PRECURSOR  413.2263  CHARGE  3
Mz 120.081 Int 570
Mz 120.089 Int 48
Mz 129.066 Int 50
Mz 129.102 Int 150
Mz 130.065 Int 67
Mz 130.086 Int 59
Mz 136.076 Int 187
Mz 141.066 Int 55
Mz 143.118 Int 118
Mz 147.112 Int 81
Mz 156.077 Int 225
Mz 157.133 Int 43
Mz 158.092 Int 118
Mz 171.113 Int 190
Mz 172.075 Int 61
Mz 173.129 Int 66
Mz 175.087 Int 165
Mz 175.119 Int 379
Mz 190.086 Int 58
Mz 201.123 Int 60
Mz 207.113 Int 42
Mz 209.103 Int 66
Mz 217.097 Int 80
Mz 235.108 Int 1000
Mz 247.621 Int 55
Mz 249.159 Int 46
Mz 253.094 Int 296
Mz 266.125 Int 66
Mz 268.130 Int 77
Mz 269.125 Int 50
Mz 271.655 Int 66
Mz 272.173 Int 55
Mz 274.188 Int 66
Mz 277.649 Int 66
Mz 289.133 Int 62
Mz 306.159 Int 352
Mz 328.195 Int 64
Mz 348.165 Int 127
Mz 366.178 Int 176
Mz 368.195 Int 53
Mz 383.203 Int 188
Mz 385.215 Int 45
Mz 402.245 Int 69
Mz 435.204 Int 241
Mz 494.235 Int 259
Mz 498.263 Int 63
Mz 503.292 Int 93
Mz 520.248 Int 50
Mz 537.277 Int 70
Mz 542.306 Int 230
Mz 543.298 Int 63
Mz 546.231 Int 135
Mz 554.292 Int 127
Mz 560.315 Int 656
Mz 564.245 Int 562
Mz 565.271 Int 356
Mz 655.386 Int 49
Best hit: HDIQALGTQVR, secure
PTMs: none | Formula: C52H88N18O17 | Precursor mass error: -0.3 ppm | Bonds covered: 9 of 10 | Organism: Mus musculus | Order not shown by the fragments: H1-D2
Ion assignments:
158.092	y1-17
175.119	y1
247.621	b4^2
253.094	b2
271.655	y5-18^2
274.188	y2
328.195	y6-18^2
348.165	b3-18
366.178	b3
368.195	b7^2
385.215	y3-17
402.245	y3
494.235	b4
503.292	y4
537.277	a5
542.306	y5-18
560.315	y5
565.271	b5
655.386	y6-18

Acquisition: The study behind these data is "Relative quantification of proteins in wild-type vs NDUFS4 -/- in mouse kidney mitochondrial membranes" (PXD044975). The sample derives from Mus musculus. Sample details: material: kidney mitochondrial membranes; genotype: Ndufs4 knockout (-/-); health: Leigh syndrome model; time: age 4-5 weeks. Proteolysis: trypsin. The instrument in this experiment was Q Exactive HF; ions were fragmented by HCD.